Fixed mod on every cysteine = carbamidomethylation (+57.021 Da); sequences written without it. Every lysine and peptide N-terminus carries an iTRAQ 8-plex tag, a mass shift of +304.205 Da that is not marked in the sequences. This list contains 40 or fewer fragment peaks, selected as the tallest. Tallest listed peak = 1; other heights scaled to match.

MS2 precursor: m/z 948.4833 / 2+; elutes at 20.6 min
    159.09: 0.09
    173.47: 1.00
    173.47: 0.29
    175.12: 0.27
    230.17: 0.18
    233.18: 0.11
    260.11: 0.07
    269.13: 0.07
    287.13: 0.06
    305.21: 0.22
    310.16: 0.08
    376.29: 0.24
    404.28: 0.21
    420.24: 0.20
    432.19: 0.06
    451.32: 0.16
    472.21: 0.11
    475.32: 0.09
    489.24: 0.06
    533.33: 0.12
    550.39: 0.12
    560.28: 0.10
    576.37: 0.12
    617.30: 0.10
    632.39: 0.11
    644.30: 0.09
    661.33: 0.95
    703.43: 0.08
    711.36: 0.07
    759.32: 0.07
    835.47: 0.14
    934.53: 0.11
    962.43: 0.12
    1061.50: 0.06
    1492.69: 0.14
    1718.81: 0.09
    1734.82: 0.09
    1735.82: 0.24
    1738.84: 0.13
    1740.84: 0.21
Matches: {"VATMQVWDTAGQER": "confident"}
Molecular formula: C74[13C]7H130N23[15N]O26S
Share of listed intensity explained: 49%
Cleavages seen: 9 of 13
Fragment assignments: y1 +R (175.12), y4 +GQE (489.24), y5 +A (560.28), y6 +T (661.33), y8 +WD (962.43), y9 +V (1061.50), y13 (1492.69), b1 +V (404.28), b2 +A (475.32), b3 +T (576.37), b5 +MQ (835.47), b6 +V (934.53), y2-NH3 (287.13), y4-NH3 (472.21), y6-NH3 (644.30), y7-NH3 (759.32), a1 (376.29), MQ internal (260.11), ATMQ internal (432.19), immonium W (159.09), tag ion (305.21)

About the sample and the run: The sample was sourced from Saccharomyces cerevisiae. The peptides result from digestion with trypsin. Fragmentation technique: HCD.